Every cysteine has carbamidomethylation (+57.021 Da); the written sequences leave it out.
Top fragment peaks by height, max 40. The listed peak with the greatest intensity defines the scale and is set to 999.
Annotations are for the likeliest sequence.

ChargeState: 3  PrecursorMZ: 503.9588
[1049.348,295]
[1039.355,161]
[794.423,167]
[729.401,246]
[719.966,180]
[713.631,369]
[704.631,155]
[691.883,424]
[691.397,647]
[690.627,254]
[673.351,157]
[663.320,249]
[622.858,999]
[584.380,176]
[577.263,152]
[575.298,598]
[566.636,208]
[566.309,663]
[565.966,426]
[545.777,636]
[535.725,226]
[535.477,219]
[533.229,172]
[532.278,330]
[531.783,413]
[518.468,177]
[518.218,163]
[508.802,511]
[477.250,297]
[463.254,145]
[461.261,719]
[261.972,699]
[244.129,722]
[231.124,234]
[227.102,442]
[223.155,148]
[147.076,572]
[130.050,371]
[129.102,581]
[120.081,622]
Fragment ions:
mz,ion
508.802,y9 2+
566.309,y10 2+ +D
622.858,y11 2+ +L
691.397,y12 2+ +H
461.261,y12 3+
477.250,b4-NH3
120.081,imm F
Proposed sequence: KHLDSPRLGLAFR (prob. 90%)
Modifications: none
Molecular formula: C68H112N22O17
Mass error: -2.0 ppm
Matched intensity: 30%
Backbone bonds with an ion: 4 of 12
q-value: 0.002
Protein's organism: Homo sapiens
Neutral mass: 1508.855 Da

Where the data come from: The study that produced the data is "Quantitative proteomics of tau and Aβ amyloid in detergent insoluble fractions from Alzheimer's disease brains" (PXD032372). Origin (species): Homo sapiens. Recorded for this sample: material: frontal cortex; clinical group: Alzheimer's disease. Cleavage enzyme: Lys-N. Spectra from Orbitrap Eclipse, fragmentation method HCD.